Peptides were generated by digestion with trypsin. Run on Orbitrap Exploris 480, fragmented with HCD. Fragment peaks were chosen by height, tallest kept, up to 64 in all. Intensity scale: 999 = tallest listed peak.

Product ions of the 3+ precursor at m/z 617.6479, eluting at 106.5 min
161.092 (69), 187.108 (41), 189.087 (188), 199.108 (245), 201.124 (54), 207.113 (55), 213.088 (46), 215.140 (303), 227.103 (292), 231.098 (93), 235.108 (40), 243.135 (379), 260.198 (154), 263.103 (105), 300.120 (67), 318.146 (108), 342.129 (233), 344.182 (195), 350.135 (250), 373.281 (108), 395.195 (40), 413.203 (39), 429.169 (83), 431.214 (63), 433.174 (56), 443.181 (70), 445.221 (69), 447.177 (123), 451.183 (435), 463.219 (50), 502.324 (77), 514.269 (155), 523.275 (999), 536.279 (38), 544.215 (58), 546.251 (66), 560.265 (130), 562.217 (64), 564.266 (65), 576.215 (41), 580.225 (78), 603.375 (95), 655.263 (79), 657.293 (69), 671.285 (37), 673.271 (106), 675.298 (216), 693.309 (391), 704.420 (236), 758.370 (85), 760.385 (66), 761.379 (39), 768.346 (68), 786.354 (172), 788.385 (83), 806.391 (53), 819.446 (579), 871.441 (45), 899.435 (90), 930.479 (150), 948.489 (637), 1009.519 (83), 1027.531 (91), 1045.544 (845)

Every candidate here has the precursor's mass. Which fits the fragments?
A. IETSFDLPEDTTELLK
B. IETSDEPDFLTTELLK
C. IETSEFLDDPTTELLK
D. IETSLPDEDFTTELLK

A.

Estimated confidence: 99%
What each peak is: 260.198 y_2, 373.281 y_3, 502.324 y_4, 603.375 y_5, 704.420 y_6, 819.446 y_7, 948.489 y_8, 1045.544 y_9, 523.275 y_9^2, 243.135 b_2, 344.182 b_3, 431.214 b_4, 693.309 b_6, 806.391 b_7, 930.479 y_8-H2O, 1027.531 y_9-H2O, 514.269 y_9-H2O^2, 413.203 b_4-H2O, 675.298 b_6-H2O, 788.385 b_7-H2O, 215.140 a_2, 161.092 internal TS-CO, 189.087 internal TS, 199.108 internal PE-CO, 207.113 internal SF-CO, 213.088 internal ET-H2O, 227.103 internal PE, 231.098 internal ET, 235.108 internal SF, 263.103 internal FD, 342.129 internal PED, 350.135 internal SFD, 443.181 internal PEDT, 451.183 internal TSFD, 463.219 internal SFDL, 673.271 internal PEDTTE